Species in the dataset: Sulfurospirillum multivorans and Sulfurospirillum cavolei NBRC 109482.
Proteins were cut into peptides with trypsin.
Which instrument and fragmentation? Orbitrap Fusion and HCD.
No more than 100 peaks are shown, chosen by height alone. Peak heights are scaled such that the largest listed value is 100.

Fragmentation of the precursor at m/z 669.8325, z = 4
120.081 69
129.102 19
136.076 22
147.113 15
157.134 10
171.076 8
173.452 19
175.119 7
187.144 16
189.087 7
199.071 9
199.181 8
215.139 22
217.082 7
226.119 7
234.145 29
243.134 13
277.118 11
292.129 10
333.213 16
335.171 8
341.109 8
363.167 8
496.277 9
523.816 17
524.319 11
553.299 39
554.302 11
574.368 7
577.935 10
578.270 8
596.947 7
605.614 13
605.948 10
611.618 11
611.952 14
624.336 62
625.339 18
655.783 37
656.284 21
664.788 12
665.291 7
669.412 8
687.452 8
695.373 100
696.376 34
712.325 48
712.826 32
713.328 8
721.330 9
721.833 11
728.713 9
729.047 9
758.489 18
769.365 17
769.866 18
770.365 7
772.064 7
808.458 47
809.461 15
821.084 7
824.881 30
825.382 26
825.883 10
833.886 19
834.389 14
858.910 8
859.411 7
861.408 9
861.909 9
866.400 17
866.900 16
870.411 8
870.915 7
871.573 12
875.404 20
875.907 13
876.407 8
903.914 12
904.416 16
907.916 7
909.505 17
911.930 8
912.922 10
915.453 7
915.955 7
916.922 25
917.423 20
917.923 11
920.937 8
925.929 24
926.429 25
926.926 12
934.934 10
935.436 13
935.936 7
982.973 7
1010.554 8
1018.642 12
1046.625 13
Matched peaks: 695.373 (y7); 120.081 (imm(F)); 624.336 (y6); 808.458 (y8); 553.299 (y5); 696.376 (y7 13C); 234.145 (y2); 136.076 (imm(Y)); 129.102 (y1-H2O); 625.339 (y6 13C); 909.505 (y9); 333.213 (y3); 147.113 (y1); 809.461 (y8 13C); 554.302 (y5 13C); 292.129 (internal AGY); 496.277 (y4); 199.071 (b2-H2O); 858.910 (y16^2); 363.167 (internal AAGY); 1010.554 (y10); 915.453 (y17^2); 915.955 (y17^2 13C); 217.082 (b2); 859.411 (y16^2 13C); 189.087 (a2)
Matches:
1. ESFEGALLLNTDLPQTTLAAGYVSK plus a calcium ion in place of two protons (+37.947 Da), site not determined, 0.90
Source protein: Outer membrane porin (SMUL_0627, A0AA86ALN7) | Species: Sulfurospirillum multivorans